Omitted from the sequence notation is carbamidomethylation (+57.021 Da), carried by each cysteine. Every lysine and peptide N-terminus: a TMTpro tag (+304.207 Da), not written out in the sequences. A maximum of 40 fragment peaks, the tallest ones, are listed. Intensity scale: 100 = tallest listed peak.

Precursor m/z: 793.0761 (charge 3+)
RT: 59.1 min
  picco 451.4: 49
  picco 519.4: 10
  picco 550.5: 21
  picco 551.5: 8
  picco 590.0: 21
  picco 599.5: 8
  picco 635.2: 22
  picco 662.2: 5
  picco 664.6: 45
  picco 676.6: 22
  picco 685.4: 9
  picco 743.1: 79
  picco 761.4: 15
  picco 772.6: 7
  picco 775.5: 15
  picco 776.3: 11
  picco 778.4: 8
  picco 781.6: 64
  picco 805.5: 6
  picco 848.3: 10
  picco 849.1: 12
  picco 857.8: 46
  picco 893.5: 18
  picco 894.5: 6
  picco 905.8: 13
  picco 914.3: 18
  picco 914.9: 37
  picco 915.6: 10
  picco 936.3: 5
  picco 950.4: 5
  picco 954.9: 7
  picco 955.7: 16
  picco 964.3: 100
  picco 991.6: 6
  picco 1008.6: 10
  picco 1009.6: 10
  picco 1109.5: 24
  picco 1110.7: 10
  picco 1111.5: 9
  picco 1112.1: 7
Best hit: IYSHMTCATDTQNVK (prob. 0.99)
Modified residues: only the fixed ones; Molecular formula: C89[13C]14H167N23[15N]4O32S2; Calculated mass: 2376.2063 Da; Intensity explained: 71%; Residues whose order the peaks leave open: I1-H4, T11-Q12
Fragment annotation: y1+ at 451.4; b6++ at 519.4; y2+ at 550.5; y2+ isotope at 551.5; b7++ at 599.5; b8++ at 635.2; y3+ at 664.6; b9-H2O++ at 676.6; b9++ at 685.4; b10++ at 743.1; y4-NH3+ at 775.5; b4+ at 805.5; b12++ at 857.8; y5+ at 893.5; y5+ isotope at 894.5; b13++ at 914.9; b5+ at 936.3; b14-H2O++ at 954.9; b14++ at 964.3; y6-NH3+ at 991.6; y6+ at 1008.6; a6+ at 1009.6; y7+ at 1109.5; y7+ isotope at 1110.7

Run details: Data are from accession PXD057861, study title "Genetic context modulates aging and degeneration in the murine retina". Source species: Mus musculus. The sample: material: retina; mixed conditions: nine mouse strains at 4, 12 and 18 months, both sexes, plus pooled carrier channel. The enzyme used for digestion was trypsin. The instrument in this experiment was Orbitrap Eclipse; ions were fragmented by CID. Fragment tolerance: 0.5 m/z.